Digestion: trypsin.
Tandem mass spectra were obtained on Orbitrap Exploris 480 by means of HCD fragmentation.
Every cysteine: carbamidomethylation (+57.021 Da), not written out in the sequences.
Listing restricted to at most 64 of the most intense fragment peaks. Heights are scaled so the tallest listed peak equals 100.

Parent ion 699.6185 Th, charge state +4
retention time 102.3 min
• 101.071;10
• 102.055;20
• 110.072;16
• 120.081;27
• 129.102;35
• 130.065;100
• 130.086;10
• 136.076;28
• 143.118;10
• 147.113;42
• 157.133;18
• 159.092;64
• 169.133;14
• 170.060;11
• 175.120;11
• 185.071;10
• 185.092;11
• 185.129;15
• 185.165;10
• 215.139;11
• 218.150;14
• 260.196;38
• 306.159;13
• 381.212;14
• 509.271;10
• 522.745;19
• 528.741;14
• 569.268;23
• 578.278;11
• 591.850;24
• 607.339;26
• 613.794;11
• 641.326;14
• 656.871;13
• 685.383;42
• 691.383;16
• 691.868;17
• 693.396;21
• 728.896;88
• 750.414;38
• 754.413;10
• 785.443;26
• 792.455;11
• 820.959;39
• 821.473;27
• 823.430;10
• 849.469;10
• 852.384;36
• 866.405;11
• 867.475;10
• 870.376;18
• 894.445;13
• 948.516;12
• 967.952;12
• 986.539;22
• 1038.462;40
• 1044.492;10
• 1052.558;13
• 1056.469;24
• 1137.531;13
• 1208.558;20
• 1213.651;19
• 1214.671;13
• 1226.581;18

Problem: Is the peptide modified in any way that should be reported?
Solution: No, there is none to report.

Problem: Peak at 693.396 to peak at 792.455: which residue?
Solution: Taking the difference yields 99.059, in agreement with valine (V), residue mass 99.068.

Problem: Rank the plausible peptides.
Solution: ETEARPGEWVAISGVGGLGHVAIQYAK (prob. 0.99)

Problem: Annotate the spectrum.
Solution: 101.071 is immonium Q; 102.055 is a1; 110.072 is immonium H; 129.102 is y1-H2O; 130.086 is y1-NH3; 136.076 is immonium Y; 147.113 is y1; 157.133 is AI-CO internal; 159.092 is immonium W; 185.129 is AI internal; 218.150 is y2; 381.212 is y3; 509.271 is y4; 528.741 is b9++; 569.268 is b5-H2O; 578.278 is b10++; 607.339 is y12++; 613.794 is b11++; 656.871 is y13++; 685.383 is y14++; 693.396 is y6; 728.896 is y15++; 785.443 is y16++; 792.455 is y7; 820.959 is y17++; 852.384 is b8-H2O; 986.539 is y9; 1038.462 is b9-H2O; 1056.469 is b9; 1137.531 is b10-H2O; 1208.558 is b11-H2O; 1226.581 is b11

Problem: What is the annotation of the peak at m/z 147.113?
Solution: The peak at m/z 147.113 is the ion y1, which here means the last residue (K), charge 1+.

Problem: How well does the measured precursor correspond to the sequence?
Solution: Theoretical m/z 699.6173; mass error +1.7 ppm.

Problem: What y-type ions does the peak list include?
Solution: y1, y2, y3, y4, y6, y7, y9, y12, y13, y14, y15, y16 and y17.

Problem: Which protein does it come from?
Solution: alcohol dehydrogenase (adhA, Q1M8J4, Rhizobium johnstonii), residues 164 to 190; number of other genes with the same peptide: 1.